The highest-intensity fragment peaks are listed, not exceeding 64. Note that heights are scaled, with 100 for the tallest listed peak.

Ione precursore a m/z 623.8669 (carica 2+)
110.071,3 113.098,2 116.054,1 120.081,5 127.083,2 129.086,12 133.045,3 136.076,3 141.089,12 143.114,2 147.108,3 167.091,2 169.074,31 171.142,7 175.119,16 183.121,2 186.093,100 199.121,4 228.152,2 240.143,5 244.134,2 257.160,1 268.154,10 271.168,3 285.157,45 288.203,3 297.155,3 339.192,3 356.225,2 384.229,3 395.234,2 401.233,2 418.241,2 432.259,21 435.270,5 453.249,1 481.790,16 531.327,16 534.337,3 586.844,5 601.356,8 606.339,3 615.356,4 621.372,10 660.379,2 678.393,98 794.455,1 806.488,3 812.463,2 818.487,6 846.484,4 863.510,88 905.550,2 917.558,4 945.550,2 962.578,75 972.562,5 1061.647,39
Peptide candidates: {"GQVVK(cam)GSVFLR": "90%"}
Molecular formula: C56H95N17O15
Theoretical neutral mass: 1245.7194 Da
Bonds covered: 9 of 10
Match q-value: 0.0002
Measured neutral mass: 1245.719 Da
Residues the ladder does not order: G1-Q2
Peak assignments:
- 678.393: y6
- 863.510: y7
- 962.578: y8
- 285.157: b3
- 1061.647: y9
- 432.259: y7^2
- 481.790: y8^2
- 175.119: y1
- 531.327: y9^2
- 621.372: y5
- 586.844: y10-NH3^2
- 435.270: y3
- 120.081: F immonium
- 615.356: p-NH3^2
- 846.484: y7-NH3
- 534.337: y4
- 384.229: b4
- 288.203: y2
- 945.550: y8-NH3
- 418.241: y3-NH3
- 660.379: y6-H2O
- 812.463: b8
- 257.160: a3
- 794.455: b8-H2O

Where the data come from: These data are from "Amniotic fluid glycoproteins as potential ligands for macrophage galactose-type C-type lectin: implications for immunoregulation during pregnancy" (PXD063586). This one is from Homo sapiens. The sample: material: amniotic fluid. Digest: trypsin. Spectra were acquired on Orbitrap Exploris 480.